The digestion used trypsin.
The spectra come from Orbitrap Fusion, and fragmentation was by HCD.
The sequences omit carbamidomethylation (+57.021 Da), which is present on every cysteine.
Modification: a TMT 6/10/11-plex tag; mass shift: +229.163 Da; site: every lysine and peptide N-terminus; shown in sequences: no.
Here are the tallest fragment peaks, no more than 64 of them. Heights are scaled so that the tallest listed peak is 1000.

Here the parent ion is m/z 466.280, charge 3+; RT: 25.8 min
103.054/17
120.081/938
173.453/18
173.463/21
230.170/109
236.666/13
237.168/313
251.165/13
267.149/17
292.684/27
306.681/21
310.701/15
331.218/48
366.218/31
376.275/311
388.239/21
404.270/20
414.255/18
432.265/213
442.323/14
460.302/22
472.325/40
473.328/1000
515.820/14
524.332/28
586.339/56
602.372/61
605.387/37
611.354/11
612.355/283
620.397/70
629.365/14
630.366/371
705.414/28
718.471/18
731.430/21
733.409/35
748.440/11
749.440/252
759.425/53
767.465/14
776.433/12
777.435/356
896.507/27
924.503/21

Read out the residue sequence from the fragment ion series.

The precursor sits at m/z 466.280 with charge 3+, so the neutral mass is 1395.818 Da.

The y series goes from the C-terminus, and its starting value is water plus a proton (19.018):
y1 376.275: +357.257 = K(+229.16)
y2 473.328: +97.053 = P
y3 620.397: +147.069 = F
y4 767.465: +147.068 = F
From the final y ion to the whole peptide (MH+): 629.36 = a gap (residues unknown)

b series (read from the N-terminus; start 1.007, a proton):
b1 331.218: +330.211 = T with the terminal +229.16
b2 432.265: +101.047 = T
b4 630.366: +198.101 = perhaps P + T (order unknown)
b5 777.435: +147.069 = F
b6 924.503: +147.068 = F
What is left from the last b ion to MH+ less water: 454.31 = perhaps K(+229.16) + P (order unknown)

The steps fix TT[gap 198.101]FFPK, where a mass stands for residues that they leave open.

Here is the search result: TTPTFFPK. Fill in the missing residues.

- PT: calculated 198.100, observed 198.101
The peptide's calculated mass is 1395.817 Da.

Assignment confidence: high
Fragment assignments:
immonium F	120.081
cleaved tag	230.170
y2 2+	237.168
y3 2+	310.701
b1	331.218
y1	376.275
a2	404.270
b2-H2O	414.255
b2	432.265
y2	473.328
a4	602.372
b4-H2O	612.355
y3	620.397
b4	630.366
a5	749.440
b5-H2O	759.425
y4	767.465
b5	777.435
a6	896.507
b6	924.503